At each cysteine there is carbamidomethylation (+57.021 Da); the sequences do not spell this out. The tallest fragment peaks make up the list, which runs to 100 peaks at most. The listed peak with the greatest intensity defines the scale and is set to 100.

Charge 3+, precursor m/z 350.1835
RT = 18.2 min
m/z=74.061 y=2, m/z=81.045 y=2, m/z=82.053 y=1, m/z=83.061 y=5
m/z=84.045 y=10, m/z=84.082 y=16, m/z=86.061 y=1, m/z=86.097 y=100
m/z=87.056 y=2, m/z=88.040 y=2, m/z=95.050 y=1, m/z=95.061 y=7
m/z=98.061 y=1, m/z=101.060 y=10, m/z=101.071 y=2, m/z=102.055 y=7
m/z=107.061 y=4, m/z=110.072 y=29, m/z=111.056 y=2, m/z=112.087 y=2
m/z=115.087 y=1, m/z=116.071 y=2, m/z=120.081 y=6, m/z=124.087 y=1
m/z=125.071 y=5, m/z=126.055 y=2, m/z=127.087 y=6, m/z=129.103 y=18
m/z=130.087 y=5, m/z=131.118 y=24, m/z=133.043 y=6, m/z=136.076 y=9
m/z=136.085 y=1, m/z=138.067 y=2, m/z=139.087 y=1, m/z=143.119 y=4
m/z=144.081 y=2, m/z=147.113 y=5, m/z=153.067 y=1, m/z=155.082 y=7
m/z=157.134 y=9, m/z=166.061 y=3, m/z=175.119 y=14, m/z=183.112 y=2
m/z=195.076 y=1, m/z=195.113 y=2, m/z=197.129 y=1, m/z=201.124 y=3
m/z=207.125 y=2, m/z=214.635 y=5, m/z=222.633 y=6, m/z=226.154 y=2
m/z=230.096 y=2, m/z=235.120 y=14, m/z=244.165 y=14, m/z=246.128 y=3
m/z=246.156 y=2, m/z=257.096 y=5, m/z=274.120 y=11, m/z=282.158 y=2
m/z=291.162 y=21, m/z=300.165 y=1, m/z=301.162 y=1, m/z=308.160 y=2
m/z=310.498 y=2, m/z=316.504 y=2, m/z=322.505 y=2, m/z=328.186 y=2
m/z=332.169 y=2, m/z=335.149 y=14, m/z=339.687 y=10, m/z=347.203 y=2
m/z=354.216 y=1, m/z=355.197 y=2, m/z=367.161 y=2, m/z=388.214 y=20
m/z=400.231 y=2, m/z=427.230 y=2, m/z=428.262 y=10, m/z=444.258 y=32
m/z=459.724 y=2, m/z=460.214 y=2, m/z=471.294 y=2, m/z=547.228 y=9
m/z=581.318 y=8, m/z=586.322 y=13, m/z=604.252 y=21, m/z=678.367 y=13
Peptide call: LCPPHPTAR
Est. probability: 0.99
Calculated monoisotopic mass: 1047.5284 Da; Precursor mass error: +0.3 ppm; Intensity explained: 49%; Bond coverage: 7 of 8; Observed mass: 1047.529 Da
What each peak is:
- imm(T), 74.061
- imm(L/I), 86.097
- imm(H), 110.072
- imm(R-NH3), 112.087
- imm(C(cam)), 133.043
- y1, 175.119
- int PP, 195.113
- int PH-CO, 207.125
- y4²⁺, 222.633
- int PH, 235.120
- a2, 246.128
- y2, 246.156
- b2, 274.120
- y5-H2O²⁺, 282.158
- y5²⁺, 291.162
- y6²⁺, 339.687
- y3, 347.203
- y7²⁺, 388.214
- y4-NH3, 427.230
- y4, 444.258
- y8-NH3²⁺, 459.724
- y5, 581.318
- y6, 678.367

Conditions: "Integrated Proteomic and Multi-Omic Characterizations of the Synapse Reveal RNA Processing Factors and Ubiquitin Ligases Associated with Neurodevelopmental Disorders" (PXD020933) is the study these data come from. Species in the dataset: Homo sapiens and Mus musculus. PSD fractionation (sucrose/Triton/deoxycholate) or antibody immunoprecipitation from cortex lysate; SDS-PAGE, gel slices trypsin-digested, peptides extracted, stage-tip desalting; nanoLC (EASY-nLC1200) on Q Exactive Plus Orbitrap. Recorded for this sample: strain: hiPSC-derived induced neurons; material: induced neurons; time: 3 weeks; extract: postsynaptic density fraction. Enzyme used for proteolysis: trypsin. Fragmentation used: HCD.